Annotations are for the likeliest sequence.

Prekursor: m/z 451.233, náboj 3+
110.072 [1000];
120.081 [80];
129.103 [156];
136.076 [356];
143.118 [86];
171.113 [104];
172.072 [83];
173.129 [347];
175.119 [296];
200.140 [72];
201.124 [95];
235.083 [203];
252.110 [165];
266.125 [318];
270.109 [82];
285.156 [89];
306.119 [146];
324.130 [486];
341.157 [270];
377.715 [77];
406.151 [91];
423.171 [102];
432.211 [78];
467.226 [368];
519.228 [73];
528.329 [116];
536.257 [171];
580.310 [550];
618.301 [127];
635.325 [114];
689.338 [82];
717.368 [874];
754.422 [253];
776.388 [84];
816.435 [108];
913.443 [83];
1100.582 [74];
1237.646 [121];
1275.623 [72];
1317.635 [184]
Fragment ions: 175.119 (y1) | 467.226 (y3) | 580.310 (y4) | 717.368 (y5) | 816.435 (y6) | 1100.582 (y9) | 1237.646 (y10) | 252.110 (b2) | 423.171 (b4) | 536.257 (b5) | 635.325 (b6) | 235.083 (b2-NH3) | 406.151 (b4-NH3) | 519.228 (b5-NH3) | 618.301 (b6-NH3) | 172.072 (int. GN) | 285.156 (int. GNI) | 110.072 (Imm-H) | 136.076 (Imm-Y)
Peptide candidates:
- NHGNIVHLYER, high, 99%
Modified residues: none; Elemental formula: C59H90N20O17; Explained intensity: 60%; Protein match: Pyruvate carboxylase (SMACR_05967, A0A8S8ZUM7); Location: 240-250; Organism: Sordaria macrospora; Precursor neutral mass: 1350.677 Da; Peptide ends: one end was not made by the enzyme; Stretches of unproven order: G3-N4, Y9-E10

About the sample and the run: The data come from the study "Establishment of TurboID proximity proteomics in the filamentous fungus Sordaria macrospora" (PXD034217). Sample source (organism): Sordaria macrospora. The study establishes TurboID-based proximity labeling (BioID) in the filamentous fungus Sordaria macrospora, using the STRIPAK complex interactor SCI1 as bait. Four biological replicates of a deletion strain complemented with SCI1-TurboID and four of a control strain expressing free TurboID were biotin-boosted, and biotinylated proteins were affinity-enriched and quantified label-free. Conditions of this sample: material: mycelium; medium: Sordaria Westergaard's medium with 50 nM biotin and 40 mg/L arginine; time: 4 days growth; treatment: biotin boost 10 µM, 30 min; extract: biotin affinity purification (Strep-Tactin). The enzyme used for digestion was trypsin. The mass spectrometer used for acquisition was Q Exactive HF. Fragment m/z values are singly charged equivalents where a charge could be assigned, and as recorded otherwise.